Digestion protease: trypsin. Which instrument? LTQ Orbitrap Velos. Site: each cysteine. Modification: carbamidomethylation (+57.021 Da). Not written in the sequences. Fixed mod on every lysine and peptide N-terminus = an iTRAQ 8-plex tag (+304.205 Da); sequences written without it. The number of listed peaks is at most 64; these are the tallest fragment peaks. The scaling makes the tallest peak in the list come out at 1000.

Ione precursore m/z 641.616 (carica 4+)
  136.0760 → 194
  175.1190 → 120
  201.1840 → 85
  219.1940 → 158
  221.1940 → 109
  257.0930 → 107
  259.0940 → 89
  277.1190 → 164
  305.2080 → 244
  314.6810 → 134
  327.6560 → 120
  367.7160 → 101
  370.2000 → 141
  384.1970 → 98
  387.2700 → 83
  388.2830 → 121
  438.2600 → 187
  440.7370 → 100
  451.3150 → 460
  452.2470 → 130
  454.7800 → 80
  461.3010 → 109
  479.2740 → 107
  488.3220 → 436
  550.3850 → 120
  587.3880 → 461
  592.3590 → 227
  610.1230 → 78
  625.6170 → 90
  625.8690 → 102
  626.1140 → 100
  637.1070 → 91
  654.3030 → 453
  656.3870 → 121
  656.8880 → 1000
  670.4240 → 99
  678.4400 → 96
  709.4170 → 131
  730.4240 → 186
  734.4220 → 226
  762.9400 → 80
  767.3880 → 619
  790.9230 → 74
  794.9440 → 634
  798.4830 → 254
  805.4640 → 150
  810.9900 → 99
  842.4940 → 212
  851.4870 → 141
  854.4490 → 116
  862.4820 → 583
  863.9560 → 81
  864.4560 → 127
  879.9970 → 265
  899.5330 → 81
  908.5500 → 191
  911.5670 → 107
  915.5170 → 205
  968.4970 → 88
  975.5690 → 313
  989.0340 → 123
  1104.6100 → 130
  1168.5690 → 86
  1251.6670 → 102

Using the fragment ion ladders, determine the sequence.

Precursor m/z 641.616 at 4+ works out to 2562.435 Da neutral mass.

The y series is read from the C-terminus and starts from water plus a proton (19.018):
y1 175.1190: +156.1012 = R
y3 387.2700: +212.1510 = a gap that may be L/I + V (this step gives no order)
y4 488.3220: +101.0520 = T
y5 587.3880: +99.0660 = V
y6 734.4220: +147.0340 = M(+15.99)
y7 805.4640: +71.0420 = A
y8 862.4820: +57.0180 = G
y9 975.5690: +113.0870 = L/I
y10 1104.6100: +129.0410 = E
y11 1251.6670: +147.0570 = F
Subtracting the last y ion from MH+: 1311.78 = a gap, left open

Take a proton (1.007) as the start and read the b series from the N-terminus:
b1 452.2470: +451.2397 = M(+15.99) with the terminal +304.21
b3 654.3030: +202.0560 = a gap that may be D + S (this step gives no order)
b4 767.3880: +113.0850 = L/I

Across the two ladders, b 767.3880 to the complement of y 1251.6670: 545.39 = a gap that may be K(+304.21) + L/I (this step gives no order)

These steps get as far as M[Oxidation]<gap 202.0560>L<gap 545.39>FELGAM[Oxidation]VT<gap 212.1510>R, leaving the gaps open. L stands for leucine or isoleucine, which have the same mass.

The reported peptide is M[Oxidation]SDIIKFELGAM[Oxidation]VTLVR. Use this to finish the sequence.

SD accounts for the 202.0560 gap (calc. 202.059).
IK[iTRAQ8plex] accounts for the 545.39 gap (calc. 545.384).
LV accounts for the 212.1510 gap (calc. 212.152).
Total: 2562.437 Da calculated, 2562.435 Da from the precursor.

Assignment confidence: 0.99
Annotation:
mz,ion
175.1190,y1
387.2700,y3
488.3220,y4
587.3880,y5
734.4220,y6
367.7160,y6^2
805.4640,y7
862.4820,y8
975.5690,y9
1104.6100,y10
1251.6670,y11
842.4940,y12^2
452.2470,b1
654.3030,b3
767.3880,b4
656.8880,b6^2
730.4240,b7^2
794.9440,b8^2
851.4870,b9^2
879.9970,b10^2
915.5170,b11^2
989.0340,b12^2
670.4240,y6-CH4SO
798.4830,y8-CH4SO
911.5670,y9-CH4SO
479.2740,y9-H2O^2
625.6170,prec-CH4SO^4
637.1070,prec-H2O^4
277.1190,internal FE
709.4170,internal KFE
625.8690,prec-CH4SO^4 13C
626.1140,prec-CH4SO^4 13C2